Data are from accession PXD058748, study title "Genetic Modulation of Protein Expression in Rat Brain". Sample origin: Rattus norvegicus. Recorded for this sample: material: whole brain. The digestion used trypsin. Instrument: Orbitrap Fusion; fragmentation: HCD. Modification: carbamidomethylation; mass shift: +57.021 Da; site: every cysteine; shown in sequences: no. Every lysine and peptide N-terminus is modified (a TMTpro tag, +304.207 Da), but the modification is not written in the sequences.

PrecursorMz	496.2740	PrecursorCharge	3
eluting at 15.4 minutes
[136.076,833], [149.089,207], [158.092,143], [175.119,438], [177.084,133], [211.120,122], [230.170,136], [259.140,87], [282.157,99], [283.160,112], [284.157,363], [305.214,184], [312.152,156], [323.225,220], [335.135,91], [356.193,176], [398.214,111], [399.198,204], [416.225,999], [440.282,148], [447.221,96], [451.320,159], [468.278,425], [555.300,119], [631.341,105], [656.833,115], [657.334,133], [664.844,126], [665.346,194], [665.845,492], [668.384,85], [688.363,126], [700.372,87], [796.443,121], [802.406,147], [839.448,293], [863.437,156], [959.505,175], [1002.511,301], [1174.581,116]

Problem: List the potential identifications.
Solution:
* YYGNIRPSGR (prob. 99%)

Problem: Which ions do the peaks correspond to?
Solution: [(175.12, "y1"), (416.23, "y4"), (468.28, "b1"), (631.34, "b2"), (688.36, "b3"), (802.41, "b4"), (158.09, "y1-NH3"), (398.21, "y4-H2O"), (399.20, "y4-NH3"), (555.30, "y5-NH3"), (668.38, "y6-NH3"), (839.45, "y8-NH3"), (1002.51, "y9-NH3"), (440.28, "a1"), (335.14, "YGN internal"), (136.08, "immonium Y"), (305.21, "cleaved tag")]

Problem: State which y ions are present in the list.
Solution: y1 and y4.